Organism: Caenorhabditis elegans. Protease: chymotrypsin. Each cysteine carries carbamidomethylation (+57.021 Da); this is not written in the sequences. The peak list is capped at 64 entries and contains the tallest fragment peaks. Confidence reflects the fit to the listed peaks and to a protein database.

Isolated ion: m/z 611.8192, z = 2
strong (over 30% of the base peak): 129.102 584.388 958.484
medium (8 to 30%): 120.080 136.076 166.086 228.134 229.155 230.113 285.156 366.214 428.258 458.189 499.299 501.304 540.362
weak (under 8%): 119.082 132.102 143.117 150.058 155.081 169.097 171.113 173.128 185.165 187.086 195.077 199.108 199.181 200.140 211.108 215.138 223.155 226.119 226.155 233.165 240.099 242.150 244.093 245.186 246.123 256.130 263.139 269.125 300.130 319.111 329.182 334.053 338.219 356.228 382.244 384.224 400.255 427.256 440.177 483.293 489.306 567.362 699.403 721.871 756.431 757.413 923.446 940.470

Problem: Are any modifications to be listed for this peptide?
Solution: No, there is none to report.

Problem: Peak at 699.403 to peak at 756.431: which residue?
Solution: A difference of 57.028 is observed; it matches glycine (G), residue mass 57.021.

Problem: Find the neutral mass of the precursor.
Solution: 1221.624 Da, obtained as 2 × (m/z − 1.00728).

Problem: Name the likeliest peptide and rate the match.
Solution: {"KGITTPTGSDVF": "99%"}

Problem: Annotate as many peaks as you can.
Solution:
* 166.086 = y1
* 400.255 = b4
* 501.304 = b5
* 699.403 = b7
* 756.431 = b8
* 958.484 = b10
* 169.097 = b2-NH3
* 382.244 = b4-H2O
* 483.293 = b5-H2O
* 940.470 = b10-H2O
* 256.130 = PTG internal
* 458.189 = PTGSD internal
* 120.080 = imm F

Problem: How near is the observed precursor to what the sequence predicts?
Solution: The expected m/z is 611.8193, making the error -0.2 ppm.

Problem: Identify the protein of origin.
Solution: Nuclear pore protein (npp-13, Q9BKT9), residues 527 to 538.

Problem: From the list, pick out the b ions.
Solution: b4, b5, b7, b8 and b10.